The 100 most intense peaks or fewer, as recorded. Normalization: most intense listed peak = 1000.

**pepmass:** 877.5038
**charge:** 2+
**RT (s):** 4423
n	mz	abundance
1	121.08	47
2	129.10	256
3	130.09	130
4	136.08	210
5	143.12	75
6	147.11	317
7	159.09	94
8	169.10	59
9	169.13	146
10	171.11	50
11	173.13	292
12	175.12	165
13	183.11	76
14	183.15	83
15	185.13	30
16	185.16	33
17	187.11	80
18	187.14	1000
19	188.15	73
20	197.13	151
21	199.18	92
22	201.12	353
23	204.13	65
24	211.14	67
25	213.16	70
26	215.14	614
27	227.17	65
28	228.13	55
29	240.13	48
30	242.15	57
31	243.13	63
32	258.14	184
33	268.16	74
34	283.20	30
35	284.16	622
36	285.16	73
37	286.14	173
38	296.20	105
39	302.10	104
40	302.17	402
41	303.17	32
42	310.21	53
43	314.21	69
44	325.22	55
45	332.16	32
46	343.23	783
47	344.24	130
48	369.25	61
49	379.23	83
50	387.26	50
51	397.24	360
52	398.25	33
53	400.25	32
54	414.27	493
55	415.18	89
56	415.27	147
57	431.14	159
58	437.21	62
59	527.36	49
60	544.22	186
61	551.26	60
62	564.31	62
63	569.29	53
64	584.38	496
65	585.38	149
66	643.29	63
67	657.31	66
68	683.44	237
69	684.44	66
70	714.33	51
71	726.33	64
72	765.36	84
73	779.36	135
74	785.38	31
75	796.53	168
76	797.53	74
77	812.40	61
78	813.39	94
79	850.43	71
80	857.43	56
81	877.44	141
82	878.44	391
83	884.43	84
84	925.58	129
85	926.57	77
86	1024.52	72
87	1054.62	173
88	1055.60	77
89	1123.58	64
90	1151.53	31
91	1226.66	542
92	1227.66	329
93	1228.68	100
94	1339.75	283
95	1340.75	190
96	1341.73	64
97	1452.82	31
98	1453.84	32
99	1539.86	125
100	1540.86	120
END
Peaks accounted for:
* 187.14 = a2
* 343.23 = y3
* 284.16 = b3-H2O
* 215.14 = b2
* 1226.66 = y11
* 584.38 = y6
* 414.27 = y4
* 302.17 = b3
* 397.24 = b4-H2O
* 201.12 = internal-LS
* 1227.66 = y11 isotope
* 147.11 = y1
* 173.13 = internal-LS-CO
* 1339.75 = y12
* 129.10 = y1-H2O
* 683.44 = y7
* 1340.75 = y12 isotope
* 544.22 = internal-LD[Carbamidomethyl]EE
* 258.14 = internal-LD[Carbamidomethyl]-CO
* 286.14 = internal-LD[Carbamidomethyl]
* 1054.62 = y10
* 796.53 = y8
* 431.14 = internal-D[Carbamidomethyl]EE
* 197.13 = b2-H2O
* 585.38 = y6 isotope
* 344.24 = y3 isotope
* 130.09 = y1-NH3
* 1539.86 = y14
* 1540.86 = y14 isotope
* 296.20 = internal-LSL-H2O
* 302.10 = internal-D[Carbamidomethyl]E
* 199.18 = internal-LL-CO
* 415.18 = internal-LD[Carbamidomethyl]E
* 183.11 = internal-LS-H2O
* 143.12 = internal-GL-CO
* 268.16 = internal-APV
* 797.53 = y8 isotope
* 285.16 = b3-H2O isotope
* 188.15 = a2 isotope
* 213.16 = internal-LV
* 314.21 = internal-LSL
* 684.44 = y7 isotope
* 227.17 = internal-LL
* 243.13 = internal-EL
* 169.10 = internal-AP
* 242.15 = internal-GLA
* 325.22 = y3-H2O
* 171.11 = internal-GL
* 527.36 = y5
* 185.16 = internal-LV-CO
* 398.25 = b4-H2O isotope
* 303.17 = b3 isotope
* 1453.84 = y13 isotope
* 1452.82 = y13
* 185.13 = internal-LA
Possible peptides: {"TLSLLD[Carbamidomethyl]EELVGLAPVK": 0.90}
Modifications: carbamidomethylation on D6 | Theoretical neutral mass: 1752.9873 Da | Cleavages seen: 12 of 15 | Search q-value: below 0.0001

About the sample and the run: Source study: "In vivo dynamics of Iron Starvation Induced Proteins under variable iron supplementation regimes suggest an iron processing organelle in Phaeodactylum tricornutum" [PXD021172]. Sample from Phaeodactylum tricornutum. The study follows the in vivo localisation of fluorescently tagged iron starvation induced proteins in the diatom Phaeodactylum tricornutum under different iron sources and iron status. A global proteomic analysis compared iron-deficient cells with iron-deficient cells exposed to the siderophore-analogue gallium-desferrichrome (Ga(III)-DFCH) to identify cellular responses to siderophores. Sample conditions: material: cells. Protease: trypsin. What were the spectra measured on? Q Exactive Plus.